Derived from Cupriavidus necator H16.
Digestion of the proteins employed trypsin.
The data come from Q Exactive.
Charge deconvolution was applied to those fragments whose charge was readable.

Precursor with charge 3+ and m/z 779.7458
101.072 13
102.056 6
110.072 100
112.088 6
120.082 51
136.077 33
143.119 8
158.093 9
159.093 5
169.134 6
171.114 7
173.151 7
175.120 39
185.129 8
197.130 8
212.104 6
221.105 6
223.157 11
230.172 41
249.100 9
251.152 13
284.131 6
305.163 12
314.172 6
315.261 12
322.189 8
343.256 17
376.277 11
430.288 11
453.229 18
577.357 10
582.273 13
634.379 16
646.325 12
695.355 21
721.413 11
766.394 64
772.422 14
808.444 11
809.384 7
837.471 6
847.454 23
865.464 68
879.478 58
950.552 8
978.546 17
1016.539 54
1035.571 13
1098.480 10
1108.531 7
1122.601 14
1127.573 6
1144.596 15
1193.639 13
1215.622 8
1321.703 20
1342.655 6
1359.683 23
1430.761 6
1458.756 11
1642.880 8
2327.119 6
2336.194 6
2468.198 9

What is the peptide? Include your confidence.
1. [+229.1629]-ISFGSSGIGSAQHLALEMFR (0.99)

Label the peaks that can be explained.
101.072: immonium Q
102.056: immonium E
110.072: immonium H
112.088: immonium R-NH3
120.082: immonium F
143.119: int(GI-CO)
158.093: y1-NH3
171.114: int(GI)
175.120: y1
185.129: int(LA)
223.157: int(HL-CO)
230.172: tag ion
251.152: int(HL)
305.163: y2-NH3
314.172: int(ALE)
315.261: a1
322.189: y2
343.256: b1
430.288: b2
453.229: y3
577.357: b3
582.273: y4
634.379: b4
695.355: y5
721.413: b5
766.394: y6
808.444: b6
837.471: a7
847.454: b7-H2O
865.464: b7
879.478: y7
950.552: a8
978.546: b8
1016.539: y8
1035.571: b9
1122.601: b10
1127.573: y9-NH3
1144.596: y9
1193.639: b11
1321.703: b12
1342.655: y12-NH3
1359.683: y12
1430.761: a13
1458.756: b13
1642.880: b15

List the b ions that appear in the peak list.
b1, b2, b3, b4, b5, b6, b7, b8, b9, b10, b11, b12, b13 and b15.